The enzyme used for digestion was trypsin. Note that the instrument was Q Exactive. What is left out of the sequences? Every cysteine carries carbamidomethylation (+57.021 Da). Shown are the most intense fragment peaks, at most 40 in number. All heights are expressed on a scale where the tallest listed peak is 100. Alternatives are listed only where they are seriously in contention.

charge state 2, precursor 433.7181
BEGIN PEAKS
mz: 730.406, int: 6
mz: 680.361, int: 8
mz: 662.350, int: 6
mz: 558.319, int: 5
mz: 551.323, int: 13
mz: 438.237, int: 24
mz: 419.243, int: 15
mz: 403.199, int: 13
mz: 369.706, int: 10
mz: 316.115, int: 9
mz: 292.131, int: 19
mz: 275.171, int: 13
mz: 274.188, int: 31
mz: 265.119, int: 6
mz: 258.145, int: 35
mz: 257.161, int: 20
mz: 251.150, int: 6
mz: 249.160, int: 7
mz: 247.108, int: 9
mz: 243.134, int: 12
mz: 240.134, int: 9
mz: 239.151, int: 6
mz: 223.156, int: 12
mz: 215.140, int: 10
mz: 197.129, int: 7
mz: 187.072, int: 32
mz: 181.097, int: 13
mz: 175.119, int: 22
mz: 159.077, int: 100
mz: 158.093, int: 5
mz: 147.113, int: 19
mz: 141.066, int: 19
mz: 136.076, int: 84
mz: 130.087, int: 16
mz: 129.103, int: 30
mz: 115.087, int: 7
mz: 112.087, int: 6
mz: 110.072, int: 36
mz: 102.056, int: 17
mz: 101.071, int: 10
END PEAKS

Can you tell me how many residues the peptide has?
7 residues.

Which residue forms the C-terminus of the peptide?
That is lysine (K).

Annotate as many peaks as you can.
imm(Q) at 101.071; imm(E) at 102.056; y1-H2O+ at 129.103; y1-NH3+ at 130.087; imm(Y) at 136.076; y1+ at 147.113; a2+ at 159.077; b2+ at 187.072; int EL-CO at 215.140; int EL at 243.134; y2-H2O+ at 257.161; y2-NH3+ at 258.145; y2+ at 275.171; int YQ at 292.131; b3+ at 316.115; y3+ at 438.237; y4+ at 551.323; y5-H2O+ at 662.350; y5+ at 680.361

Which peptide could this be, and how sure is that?
#1 DAELYQK: 99%

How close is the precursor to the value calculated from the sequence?
m/z calculated: 433.7164. Resulting error: +4.0 ppm.

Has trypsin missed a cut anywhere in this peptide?
Missed sites: 0.

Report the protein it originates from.
Tryptophanase (tnaA, A0AAE6M6Z0, Treponema phagedenis), residues 273 to 279.

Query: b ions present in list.
b2 and b3.